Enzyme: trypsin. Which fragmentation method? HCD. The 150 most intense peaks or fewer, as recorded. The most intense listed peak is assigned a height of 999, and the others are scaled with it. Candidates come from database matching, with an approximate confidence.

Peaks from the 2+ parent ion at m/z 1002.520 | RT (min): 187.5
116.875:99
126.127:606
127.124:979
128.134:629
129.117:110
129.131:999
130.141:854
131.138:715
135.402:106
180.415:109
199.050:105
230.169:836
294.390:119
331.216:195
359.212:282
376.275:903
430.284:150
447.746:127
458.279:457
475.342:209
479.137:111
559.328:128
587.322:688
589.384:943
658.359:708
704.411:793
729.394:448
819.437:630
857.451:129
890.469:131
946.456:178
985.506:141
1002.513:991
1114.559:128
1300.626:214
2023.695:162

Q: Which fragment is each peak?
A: 376.275 is y1 +K[TMT6plex] | 475.342 is y2 +V | 589.384 is y3 +N | 704.411 is y4 +D | 819.437 is y5 +N[Deamidated] | 890.469 is y6 +A | 359.212 is b1 +[TMT6plex]-E | 458.279 is b2 +V | 587.322 is b3 +E | 658.359 is b4 +A | 729.394 is b5 +A | 857.451 is b6 +Q | 985.506 is b7 +Q | 1114.559 is b8 +E | 1300.626 is b10 +AN[Deamidated] | 331.216 is a1 | 430.284 is a2 | 559.328 is a3 | 1002.513 is precursor 2+ | 230.169 is whole tag | 126.127 is reporter ion | 127.124 is reporter ion | 128.134 is reporter ion | 129.131 is reporter ion | 130.141 is reporter ion | 131.138 is reporter ion

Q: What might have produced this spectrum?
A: [TMT6plex]-EVEAAQQEAN[Deamidated]DNVK[TMT6plex] (99%)

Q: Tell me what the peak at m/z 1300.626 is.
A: The ion at m/z 1300.626 is b10, corresponding to the first 10 residues (EVEAAQQEAN), charge 1+.

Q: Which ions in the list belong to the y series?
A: y1, y2, y3, y4, y5 and y6.